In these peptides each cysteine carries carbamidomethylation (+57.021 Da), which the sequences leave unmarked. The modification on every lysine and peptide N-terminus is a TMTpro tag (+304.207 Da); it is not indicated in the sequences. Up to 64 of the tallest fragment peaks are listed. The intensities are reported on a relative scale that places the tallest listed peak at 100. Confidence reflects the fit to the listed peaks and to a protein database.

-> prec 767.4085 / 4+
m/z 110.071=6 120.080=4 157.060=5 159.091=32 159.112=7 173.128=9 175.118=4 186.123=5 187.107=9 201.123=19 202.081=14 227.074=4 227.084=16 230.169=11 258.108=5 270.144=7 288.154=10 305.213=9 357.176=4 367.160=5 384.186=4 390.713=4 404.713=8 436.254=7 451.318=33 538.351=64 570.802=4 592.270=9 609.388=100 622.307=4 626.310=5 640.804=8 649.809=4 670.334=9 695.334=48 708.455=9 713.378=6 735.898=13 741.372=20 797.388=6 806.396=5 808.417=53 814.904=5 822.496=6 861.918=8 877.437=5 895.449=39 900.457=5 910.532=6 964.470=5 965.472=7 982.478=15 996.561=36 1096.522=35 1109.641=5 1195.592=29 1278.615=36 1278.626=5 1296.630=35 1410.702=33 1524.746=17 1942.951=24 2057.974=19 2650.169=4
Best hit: MSGDLSSNVTVSVTSSTISSNVASK, 99%
Mods: only the fixed ones
Monoisotopic mass: 3065.6048 Da
Explained intensity: 62%
Protein match: Keratin, type II cytoskeletal 2 epidermal (KRT2, P35908)
Species: Homo sapiens
Measured neutral mass: 3065.605 Da
Assignments: 159.112 = internal-VS-CO; 173.128 = internal-LS-CO; 187.107 = internal-VS; 201.123 = internal-LS; 202.081 = internal-SN; 270.144 = internal-LSS-H2O; 288.154 = internal-LSS; 305.213 = cleaved tag; 436.254 = b1; 451.318 = y1; 538.351 = y2; 609.388 = y3; 695.334 = b4; 708.455 = y4; 808.417 = b5; 822.496 = y5; 877.437 = b6-H2O; 895.449 = b6; 964.470 = b7-H2O; 982.478 = b7; 996.561 = y7; 1096.522 = b8; 1109.641 = y8; 1195.592 = b9; 1278.626 = b10-H2O; 1296.630 = b10

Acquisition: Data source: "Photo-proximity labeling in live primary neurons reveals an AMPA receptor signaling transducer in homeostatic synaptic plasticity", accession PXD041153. The sample was prepared from Rattus norvegicus. Sample conditions: material: primary neurons. The peptides result from digestion with trypsin. Analysis was carried out on Orbitrap Exploris 480. Note that fragments of known charge are reported as if singly charged.